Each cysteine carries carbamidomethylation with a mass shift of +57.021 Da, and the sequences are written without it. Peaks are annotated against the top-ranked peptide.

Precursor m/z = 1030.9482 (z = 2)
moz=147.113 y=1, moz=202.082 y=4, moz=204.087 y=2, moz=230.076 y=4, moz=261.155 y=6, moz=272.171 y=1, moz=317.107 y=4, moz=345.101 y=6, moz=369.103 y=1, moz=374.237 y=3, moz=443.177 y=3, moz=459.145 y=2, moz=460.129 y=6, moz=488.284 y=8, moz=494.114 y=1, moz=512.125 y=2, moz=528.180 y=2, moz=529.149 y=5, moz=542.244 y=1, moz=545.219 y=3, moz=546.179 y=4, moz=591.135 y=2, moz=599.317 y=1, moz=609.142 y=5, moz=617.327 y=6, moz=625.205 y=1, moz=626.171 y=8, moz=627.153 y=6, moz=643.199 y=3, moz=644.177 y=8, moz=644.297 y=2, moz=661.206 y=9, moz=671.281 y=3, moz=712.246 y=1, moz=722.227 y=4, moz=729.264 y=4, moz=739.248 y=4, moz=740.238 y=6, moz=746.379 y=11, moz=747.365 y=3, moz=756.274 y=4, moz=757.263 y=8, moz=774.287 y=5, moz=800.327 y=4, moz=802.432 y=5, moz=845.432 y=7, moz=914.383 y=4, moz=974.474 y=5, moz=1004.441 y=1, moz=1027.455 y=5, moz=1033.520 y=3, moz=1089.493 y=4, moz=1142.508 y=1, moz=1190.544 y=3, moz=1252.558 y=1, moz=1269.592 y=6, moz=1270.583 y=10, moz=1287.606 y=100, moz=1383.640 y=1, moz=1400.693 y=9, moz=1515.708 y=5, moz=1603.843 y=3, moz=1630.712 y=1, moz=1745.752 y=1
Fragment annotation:
y1 +K: 147.113
y2 +N: 261.155
y3 +L: 374.237
y4 +N: 488.284
y5 +E: 617.327
y6 +E: 746.379
y7 +V: 845.432
y8 +E: 974.474
y9 +D: 1089.493
y10 +T: 1190.544
y11 +P: 1287.606
y11²⁺: 644.297
y12 +L: 1400.693
y13 +D: 1515.708
b2 +SN: 202.082
b3 +D: 317.107
b5 +ND: 546.179
b6 +D: 661.206
b7 +L: 774.287
y5-H2O: 599.317
y11-H2O: 1269.592
y11-NH3: 1270.583
y12-NH3: 1383.640
b5-NH3: 529.149
b6-H2O: 643.199
b6-NH3: 644.177
b7-H2O: 756.274
b7-NH3: 757.263
internal ND: 230.076
internal DND: 345.101
internal PTDE: 443.177
internal NDND: 459.145
internal DNDD: 460.129
internal PTDEV: 542.244
internal PTDEVE: 671.281
Match: SNDNDDLPTDEVEENLNK
P(correct): 0.99
Chemical formula: C82H129N23O39
Precursor mass error: +0.0 ppm
Bond coverage: 15 of 17
Observed mass: 2059.882 Da
Order taken from the database: S1-N2, N4-D5

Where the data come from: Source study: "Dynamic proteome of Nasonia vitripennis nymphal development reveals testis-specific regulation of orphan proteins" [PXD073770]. Organism of origin: Nasonia vitripennis. For digestion, trypsin was used. Run on Q Exactive HF.